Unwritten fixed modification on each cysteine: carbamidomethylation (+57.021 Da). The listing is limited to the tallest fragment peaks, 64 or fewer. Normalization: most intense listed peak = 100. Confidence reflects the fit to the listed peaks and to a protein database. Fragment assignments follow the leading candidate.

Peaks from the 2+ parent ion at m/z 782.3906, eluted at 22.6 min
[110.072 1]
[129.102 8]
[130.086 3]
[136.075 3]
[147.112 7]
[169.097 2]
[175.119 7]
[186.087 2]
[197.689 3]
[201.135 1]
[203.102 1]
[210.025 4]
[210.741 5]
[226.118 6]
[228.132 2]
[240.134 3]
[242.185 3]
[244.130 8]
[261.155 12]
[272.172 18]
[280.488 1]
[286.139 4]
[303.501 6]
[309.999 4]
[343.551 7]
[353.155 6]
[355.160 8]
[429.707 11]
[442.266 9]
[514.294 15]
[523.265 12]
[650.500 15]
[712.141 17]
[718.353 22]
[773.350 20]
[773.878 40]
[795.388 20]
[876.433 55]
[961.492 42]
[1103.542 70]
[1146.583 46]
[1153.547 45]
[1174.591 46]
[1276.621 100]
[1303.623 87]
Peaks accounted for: y1 at 147.112, y2 at 261.155, b5 at 718.353, b7 at 876.433, b10 at 1103.542, b11 at 1174.591, b12 at 1303.623, y1-18 at 129.102, y1-17 at 130.086, y2-17 at 244.130, b7-18^2 at 429.707, a11 at 1146.583, precursor-17^2 at 773.878, int. GGA at 186.087, int. GLG at 228.132, imm(Y) at 136.075
Rank 1: [Formyl]-LRQEYTGLGGAENK
Match probability: 25%
Measured neutral mass: 1562.767 Da

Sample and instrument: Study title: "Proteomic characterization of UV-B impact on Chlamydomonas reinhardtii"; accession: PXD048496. Species: Chlamydomonas reinhardtii. Enzyme used for proteolysis: trypsin. Acquired on Q Exactive HF.